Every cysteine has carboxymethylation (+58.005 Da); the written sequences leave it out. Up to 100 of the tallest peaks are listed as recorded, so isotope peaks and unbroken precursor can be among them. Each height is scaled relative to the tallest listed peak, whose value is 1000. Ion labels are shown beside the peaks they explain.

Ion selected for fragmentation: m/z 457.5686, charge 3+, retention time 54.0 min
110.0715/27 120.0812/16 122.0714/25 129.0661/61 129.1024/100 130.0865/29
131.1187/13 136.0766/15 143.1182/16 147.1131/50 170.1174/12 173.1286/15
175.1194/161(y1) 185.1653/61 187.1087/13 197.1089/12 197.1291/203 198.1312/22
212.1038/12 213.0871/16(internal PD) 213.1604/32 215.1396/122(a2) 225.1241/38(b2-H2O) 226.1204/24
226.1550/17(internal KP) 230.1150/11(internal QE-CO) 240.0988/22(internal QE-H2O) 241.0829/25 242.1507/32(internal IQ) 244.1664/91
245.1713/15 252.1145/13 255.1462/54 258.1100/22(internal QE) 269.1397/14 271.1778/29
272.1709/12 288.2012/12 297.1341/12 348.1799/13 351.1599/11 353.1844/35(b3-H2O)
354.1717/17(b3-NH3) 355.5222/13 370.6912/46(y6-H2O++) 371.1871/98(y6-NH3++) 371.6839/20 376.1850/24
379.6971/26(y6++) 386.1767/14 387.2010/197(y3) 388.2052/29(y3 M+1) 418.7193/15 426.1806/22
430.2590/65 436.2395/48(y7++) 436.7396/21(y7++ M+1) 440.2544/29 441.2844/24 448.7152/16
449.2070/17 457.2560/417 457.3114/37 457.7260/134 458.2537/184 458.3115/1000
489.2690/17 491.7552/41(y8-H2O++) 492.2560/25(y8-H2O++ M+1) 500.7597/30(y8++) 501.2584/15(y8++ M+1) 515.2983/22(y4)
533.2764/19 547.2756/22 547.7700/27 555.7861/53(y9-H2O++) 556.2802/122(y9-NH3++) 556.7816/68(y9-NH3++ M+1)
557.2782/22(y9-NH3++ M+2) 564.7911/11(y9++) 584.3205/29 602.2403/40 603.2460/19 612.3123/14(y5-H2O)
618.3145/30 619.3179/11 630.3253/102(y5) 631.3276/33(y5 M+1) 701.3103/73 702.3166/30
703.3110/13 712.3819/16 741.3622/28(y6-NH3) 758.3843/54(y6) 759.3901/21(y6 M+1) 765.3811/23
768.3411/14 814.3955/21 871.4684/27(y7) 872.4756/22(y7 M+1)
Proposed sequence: EIQELQS(+27.99)KPDR
Match confidence: 0.90
Also possible: n/a
Molecular formula: C57H95N17O22
Explained intensity: 32%
Cleavages seen: 8 of 10
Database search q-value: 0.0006

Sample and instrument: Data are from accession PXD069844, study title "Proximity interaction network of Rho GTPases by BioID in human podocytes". The sample analysed here came from Homo sapiens. BioID proximity labelling in immortalized human podocytes with BirA-tagged RhoA, Rac1 and Cdc42 baits. Baits cover wild-type, nucleotide-free and constitutively active forms to map interactors of each nucleotide state. Conditions of this sample: material: immortalized podocytes, streptavidin pulldown; treatment: BioID bait Rac1; genotype: wild type. Protease: trypsin. Instrument used: Orbitrap Fusion.